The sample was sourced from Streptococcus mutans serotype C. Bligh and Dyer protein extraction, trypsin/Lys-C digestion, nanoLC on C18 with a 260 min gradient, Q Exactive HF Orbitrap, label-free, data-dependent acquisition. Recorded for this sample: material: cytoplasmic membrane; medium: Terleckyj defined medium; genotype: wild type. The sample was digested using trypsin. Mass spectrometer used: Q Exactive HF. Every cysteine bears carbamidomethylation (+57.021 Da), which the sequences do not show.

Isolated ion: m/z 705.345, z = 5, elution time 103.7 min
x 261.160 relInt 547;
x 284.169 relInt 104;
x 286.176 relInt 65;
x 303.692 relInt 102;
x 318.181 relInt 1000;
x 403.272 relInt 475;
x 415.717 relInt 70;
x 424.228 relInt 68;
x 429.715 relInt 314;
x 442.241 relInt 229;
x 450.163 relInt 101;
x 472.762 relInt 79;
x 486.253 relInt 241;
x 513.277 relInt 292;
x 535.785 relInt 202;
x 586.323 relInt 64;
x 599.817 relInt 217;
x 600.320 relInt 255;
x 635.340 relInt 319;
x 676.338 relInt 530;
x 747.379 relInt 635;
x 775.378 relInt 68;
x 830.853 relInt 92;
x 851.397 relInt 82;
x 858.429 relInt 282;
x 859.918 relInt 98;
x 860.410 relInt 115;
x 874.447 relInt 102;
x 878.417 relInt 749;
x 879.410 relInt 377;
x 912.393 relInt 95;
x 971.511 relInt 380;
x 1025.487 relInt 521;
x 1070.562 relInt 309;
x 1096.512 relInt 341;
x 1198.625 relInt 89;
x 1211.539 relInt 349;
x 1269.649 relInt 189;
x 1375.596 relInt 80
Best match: LFGIPVSGTHAHALVQAYGNDYDAFMAYAGTHK, 90%
Modifications: none
Share of listed intensity explained: 59%
Protein match: Nicotinate phosphoribosyltransferase (IGS65_005590, A0AAX1K0Z5)
Position in protein: 190-222
Neutral mass: 3521.689 Da
Order taken from the database: L1-F2, I4-A17, G19-Y22, G30-T31, H32-K33
Explained peaks:
b2	261.160
y2	284.169
b3	318.181
y4-H2O	424.228
y4	442.241
internal YGND	450.163
y5	513.277
b12-H2O(2+)	600.320
y6	676.338
y7	747.379
y15(2+)	830.853
y8-H2O	860.410
y8	878.417
y16(2+)	912.393
y9	1025.487
y10	1096.512
y11	1211.539